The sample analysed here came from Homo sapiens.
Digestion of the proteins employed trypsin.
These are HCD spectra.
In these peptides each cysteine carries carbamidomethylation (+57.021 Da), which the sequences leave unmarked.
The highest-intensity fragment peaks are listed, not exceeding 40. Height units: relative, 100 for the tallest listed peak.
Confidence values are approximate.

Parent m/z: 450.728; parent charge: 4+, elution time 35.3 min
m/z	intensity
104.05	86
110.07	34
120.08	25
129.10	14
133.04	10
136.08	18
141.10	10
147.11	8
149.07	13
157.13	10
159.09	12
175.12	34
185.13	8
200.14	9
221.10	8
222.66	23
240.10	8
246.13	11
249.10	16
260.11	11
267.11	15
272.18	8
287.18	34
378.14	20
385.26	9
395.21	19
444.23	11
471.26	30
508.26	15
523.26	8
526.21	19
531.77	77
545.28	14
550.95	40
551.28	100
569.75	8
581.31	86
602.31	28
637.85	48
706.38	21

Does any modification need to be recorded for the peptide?
No, nothing to report.

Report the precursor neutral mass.
That works out to 1798.883 Da: (m/z − 1.00728) × 4.

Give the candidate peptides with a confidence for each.
MQEHIVCLTDEIRR - firm

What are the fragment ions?
175.12,y1
222.66,y3^2
287.18,y4^2
395.21,y6^2
531.77,y8^2
581.31,y9^2
637.85,y10^2
706.38,y11^2
471.26,y11^3
260.11,b2
526.21,b4
523.26,y8-NH3^2
249.10,internal EH-H2O
267.11,internal EH
104.05,M immonium
110.07,H immonium
133.04,C(cam) immonium

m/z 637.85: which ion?
At m/z 637.85: y10^2, corresponding to the last 10 residues (IVCLTDEIRR), charge 2+.

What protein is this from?
Centrosomal protein of 97 kDa (CEP97, Q8IW35), residues 593 to 606.

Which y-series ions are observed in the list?
y1, y3, y4, y6, y8, y9, y10 and y11.

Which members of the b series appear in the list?
b2 and b4.